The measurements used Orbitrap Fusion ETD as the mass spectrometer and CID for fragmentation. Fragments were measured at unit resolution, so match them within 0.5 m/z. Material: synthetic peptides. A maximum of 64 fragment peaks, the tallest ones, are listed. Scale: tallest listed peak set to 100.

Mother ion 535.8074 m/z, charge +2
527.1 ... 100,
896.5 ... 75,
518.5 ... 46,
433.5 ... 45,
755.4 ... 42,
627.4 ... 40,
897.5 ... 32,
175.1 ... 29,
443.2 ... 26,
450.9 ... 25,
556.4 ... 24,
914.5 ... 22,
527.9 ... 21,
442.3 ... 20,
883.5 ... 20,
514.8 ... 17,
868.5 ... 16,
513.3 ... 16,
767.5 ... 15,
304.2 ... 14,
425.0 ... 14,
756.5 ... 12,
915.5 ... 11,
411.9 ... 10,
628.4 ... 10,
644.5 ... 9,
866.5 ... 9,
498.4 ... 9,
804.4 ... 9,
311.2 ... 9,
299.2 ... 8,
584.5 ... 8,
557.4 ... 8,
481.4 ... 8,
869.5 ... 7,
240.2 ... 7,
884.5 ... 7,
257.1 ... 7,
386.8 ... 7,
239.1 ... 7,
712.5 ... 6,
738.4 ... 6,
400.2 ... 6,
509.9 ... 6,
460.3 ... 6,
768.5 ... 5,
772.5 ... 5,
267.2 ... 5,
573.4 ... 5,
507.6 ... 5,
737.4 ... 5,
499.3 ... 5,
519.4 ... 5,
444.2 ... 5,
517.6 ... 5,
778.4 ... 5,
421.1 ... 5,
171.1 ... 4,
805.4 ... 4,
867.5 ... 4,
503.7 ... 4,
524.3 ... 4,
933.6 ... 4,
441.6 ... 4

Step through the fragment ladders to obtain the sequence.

Precursor m/z 535.8074 at 2+ works out to 1069.600 Da neutral mass.

For the y series, read from the C-terminus and start from water plus a proton (19.018):
y1 175.1: +156.1 = R
y2 304.2: +129.1 = E
y3 460.3: +156.1 = R
y4 573.4: +113.1 = L/I
y5 644.5: +71.1 = A
y6 772.5: +128.0 = K/Q
Subtracting the last y ion from MH+: 298.1 = an unresolved gap

b-ion ladder, read starting at the N-terminus, from a single proton (1.007):
b2 171.1: +170.1 = a gap that could be A + V, or G + L/I
b3 299.2: +128.1 = K/Q
b5 498.4: +199.2 = a gap that could be A + K/Q
b7 767.5: +269.1 = a gap that could be L/I + R
b8 896.5: +129.0 = E
Delta mass, final b ion to full peptide (MH+ minus water): 156.1 = R

Combined: [170.1](K/Q)(K/Q)ALRER. These steps give only the mass of each gap. L stands for leucine or isoleucine, which have the same mass.

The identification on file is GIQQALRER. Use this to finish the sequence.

- GI: calculated 170.106, observed 170.1
Calculated mass 1069.599 Da; observed 1069.600 Da.

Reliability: 99%
Fragment matches: 175.1 = y1, 304.2 = y2, 460.3 = y3, 573.4 = y4, 644.5 = y5, 772.5 = y6, 386.8 = y6(2+), 450.9 = y7(2+), 171.1 = b2, 299.2 = b3, 498.4 = b5, 767.5 = b7, 896.5 = b8, 443.2 = y3-NH3, 556.4 = y4-NH3, 627.4 = y5-NH3, 755.4 = y6-NH3, 883.5 = y7-NH3, 481.4 = b5-NH3, 868.5 = a8, 527.1 = p-H2O(2+), 444.2 = y3-NH3 isotope, 557.4 = y4-NH3 isotope, 628.4 = y5-NH3 isotope, 756.5 = y6-NH3 isotope, 768.5 = b7 isotope, 884.5 = y7-NH3 isotope, 897.5 = b8 isotope